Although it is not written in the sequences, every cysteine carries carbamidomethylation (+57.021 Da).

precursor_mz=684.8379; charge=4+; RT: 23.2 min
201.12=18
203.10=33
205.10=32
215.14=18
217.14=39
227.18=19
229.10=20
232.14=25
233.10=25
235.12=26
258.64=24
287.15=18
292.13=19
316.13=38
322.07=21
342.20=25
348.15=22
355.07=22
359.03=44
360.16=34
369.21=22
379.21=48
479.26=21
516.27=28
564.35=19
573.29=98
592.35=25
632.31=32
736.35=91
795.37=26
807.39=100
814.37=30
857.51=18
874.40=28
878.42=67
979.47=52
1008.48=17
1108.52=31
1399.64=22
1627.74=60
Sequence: AITTMLDLLHPMYQETAAYGHFGR - very likely
Modifications: none
Formula: C123H186N32O35S2
Monoisotopic mass: 2735.3200 Da
Intensity explained: 73%
Termini: one end was not made by the enzyme
Residues the ladder does not order: A1-H10, P11-M12, Y13-Q14, G23-R24
Matched peaks: 807.39 is y7, 573.29 is y5, 736.35 is y6, 878.42 is y8, 1627.74 is y14, 979.47 is y9, 379.21 is y3, 360.16 is MLD internal, 203.10 is TT internal, 205.10 is TM-CO internal, 1108.52 is y10, 814.37 is y14 2+, 516.27 is y4, 235.12 is HP internal, 233.10 is TM internal, 342.20 is LDL internal, 232.14 is y2, 258.64 is y4 2+, 369.21 is b4-H2O, 1399.64 is y12, 479.26 is DLLH internal, 229.10 is PM internal, 292.13 is YQ internal, 227.18 is LL internal, 215.14 is IT internal, 287.15 is y5 2+

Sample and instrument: Protein digestion was performed with trypsin. Recorded with HCD fragmentation (instrument: Q Exactive).